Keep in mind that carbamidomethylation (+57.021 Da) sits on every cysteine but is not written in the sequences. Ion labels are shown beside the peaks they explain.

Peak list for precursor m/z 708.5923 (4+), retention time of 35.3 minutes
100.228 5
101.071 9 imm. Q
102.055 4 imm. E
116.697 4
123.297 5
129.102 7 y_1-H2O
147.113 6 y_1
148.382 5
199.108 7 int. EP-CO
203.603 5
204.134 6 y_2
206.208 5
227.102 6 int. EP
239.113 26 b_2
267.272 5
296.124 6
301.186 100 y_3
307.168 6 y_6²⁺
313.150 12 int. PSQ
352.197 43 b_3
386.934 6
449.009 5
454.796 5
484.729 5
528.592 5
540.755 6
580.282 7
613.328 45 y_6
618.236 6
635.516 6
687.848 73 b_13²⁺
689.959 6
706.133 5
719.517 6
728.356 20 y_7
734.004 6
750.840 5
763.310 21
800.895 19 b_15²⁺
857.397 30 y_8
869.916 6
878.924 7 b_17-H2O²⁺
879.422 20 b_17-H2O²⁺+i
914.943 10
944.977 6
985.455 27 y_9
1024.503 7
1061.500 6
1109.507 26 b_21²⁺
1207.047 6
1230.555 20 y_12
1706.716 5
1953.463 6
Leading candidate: THLPFAGPREPGNPESSAQEDPSQPGK selected as M+1
Reliability: 0.90
PTMs: none; Chemical formula: C121H184N36O43; Share of listed intensity explained: 73%; Cleavages seen: 11 of 26; Source protein: Class E basic helix-loop-helix protein 41 (BHLHE41, Q9C0J9); Protein positions: 453-479; Protein's organism: Homo sapiens

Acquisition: The specimen is from Homo sapiens. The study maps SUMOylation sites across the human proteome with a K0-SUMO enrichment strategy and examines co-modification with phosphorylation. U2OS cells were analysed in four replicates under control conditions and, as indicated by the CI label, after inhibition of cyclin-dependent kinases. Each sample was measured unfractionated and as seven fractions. The proteins underwent trypsin digestion. The method of fragmentation was HCD.